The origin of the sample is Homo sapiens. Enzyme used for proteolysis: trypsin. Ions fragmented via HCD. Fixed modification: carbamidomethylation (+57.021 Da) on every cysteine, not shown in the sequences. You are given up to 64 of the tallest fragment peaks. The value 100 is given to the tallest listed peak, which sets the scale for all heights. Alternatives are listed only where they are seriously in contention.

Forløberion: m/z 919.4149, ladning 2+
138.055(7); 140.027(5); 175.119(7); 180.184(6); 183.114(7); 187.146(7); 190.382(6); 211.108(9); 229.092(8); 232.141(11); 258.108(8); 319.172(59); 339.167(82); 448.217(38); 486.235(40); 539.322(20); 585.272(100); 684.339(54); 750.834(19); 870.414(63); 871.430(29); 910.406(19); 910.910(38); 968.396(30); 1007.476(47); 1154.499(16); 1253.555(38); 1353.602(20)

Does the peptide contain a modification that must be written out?
Yes. To report: cyclisation to pyroglutamate on the N-terminus.

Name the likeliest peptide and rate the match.
[Gln->pyro-Glu]-QVQFSEEHWVHESGR
Conf.: 99%

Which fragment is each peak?
y1 +R = 175.119; y2 +G = 232.141; y3 +S = 319.172; y4 +E = 448.217; y5 +H = 585.272; y6 +V = 684.339; y7 +W = 870.414; y8 +H = 1007.476; b2 +[Gln->pyro-Glu]-QV = 211.108; b3 +Q = 339.167; b4 +F = 486.235; b8 = 968.396; b9 +W = 1154.499; b10 +V = 1253.555; a2 = 183.114; precursor-H2O 2+ = 910.406; precursor-NH3 2+ = 910.910

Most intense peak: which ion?
That peak, m/z 585.272, is y5: the last 5 residues (HESGR), charge 1+.

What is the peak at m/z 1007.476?
You are looking at y8 at m/z 1007.476, which corresponds to the last 8 residues (HWVHESGR), charge 1+.

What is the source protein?
Basement membrane-specific heparan sulfate proteoglycan core protein (HSPG2, P98160), residues 661 to 675.